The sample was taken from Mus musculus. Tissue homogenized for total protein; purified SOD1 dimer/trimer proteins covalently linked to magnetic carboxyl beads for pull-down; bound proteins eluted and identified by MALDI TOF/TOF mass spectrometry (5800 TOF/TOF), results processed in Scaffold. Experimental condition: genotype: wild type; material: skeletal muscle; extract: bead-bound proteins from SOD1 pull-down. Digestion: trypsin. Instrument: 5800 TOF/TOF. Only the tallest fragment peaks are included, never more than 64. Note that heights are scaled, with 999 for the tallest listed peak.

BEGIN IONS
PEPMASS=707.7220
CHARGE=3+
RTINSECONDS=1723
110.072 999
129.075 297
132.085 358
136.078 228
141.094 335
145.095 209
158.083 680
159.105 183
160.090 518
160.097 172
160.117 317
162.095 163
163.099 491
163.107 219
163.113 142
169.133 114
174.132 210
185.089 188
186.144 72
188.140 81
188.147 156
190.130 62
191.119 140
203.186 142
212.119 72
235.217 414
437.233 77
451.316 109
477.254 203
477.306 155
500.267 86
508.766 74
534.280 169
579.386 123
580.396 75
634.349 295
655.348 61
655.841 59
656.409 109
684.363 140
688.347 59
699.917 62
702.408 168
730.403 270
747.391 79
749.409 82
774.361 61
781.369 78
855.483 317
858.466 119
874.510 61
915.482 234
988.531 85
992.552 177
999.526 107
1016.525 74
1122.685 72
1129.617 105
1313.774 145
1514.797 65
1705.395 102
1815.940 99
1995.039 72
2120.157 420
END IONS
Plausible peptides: {"[iTRAQ8plex]-GDGPVQGTIHFEQK[iTRAQ8plex]": "99%"}
Molecular formula: C80[13C]14H149N25[15N]2O28
Theoretical neutral mass: 2120.1476 Da
Explained intensity: 27%
Cleavages seen: 10 of 13
Source protein: Superoxide dismutase [Cu-Zn] (Sod1, P08228)
Protein positions: 11-24
Protein's organism: Mus musculus
Observed mass: 2120.144 Da
Order not fixed by the main ion series: G1-D2, P4-V5, F11-E12
Interpreted peaks: 110.072 is Imm-H, 855.483 is y4, 730.403 is b5, 915.482 is b7, 477.254 is b2, 992.552 is y5, 534.280 is b3, 702.408 is a5, 579.386 is y2, 858.466 is b6, 451.316 is y1, 1129.617 is b9, 988.531 is a8, 1016.525 is b8